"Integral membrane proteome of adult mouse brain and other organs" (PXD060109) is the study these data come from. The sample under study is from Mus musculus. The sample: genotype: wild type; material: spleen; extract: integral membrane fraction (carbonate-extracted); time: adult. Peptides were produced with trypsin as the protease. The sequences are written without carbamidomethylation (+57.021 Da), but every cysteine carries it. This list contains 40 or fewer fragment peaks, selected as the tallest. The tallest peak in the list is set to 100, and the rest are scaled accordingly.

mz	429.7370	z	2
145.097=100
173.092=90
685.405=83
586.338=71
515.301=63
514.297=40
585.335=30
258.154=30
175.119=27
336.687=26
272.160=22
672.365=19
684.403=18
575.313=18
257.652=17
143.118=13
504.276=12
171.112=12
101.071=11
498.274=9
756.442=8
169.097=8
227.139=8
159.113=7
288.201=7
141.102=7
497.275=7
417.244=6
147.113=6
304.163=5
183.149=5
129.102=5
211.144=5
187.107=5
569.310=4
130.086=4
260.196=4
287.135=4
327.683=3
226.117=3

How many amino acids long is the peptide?
The peptide has 8 residues.

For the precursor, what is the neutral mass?
From (m/z − 1.00728) × 2 we get 857.459 Da.

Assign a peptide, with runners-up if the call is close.
VSPASEIR, 99%

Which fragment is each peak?
a2 159.113, b2-H2O 169.097, y1 175.119, b2 187.107, y2 288.201, y6-H2O++ 327.683, y6++ 336.687, y3 417.244, y4 504.276, y5 575.313, y6 672.365
Probably co-isolated: TAVAPIER [z=2] - b2 173.092, b3 272.160, y2 304.163, y4 514.297, y5 585.335, y6 684.403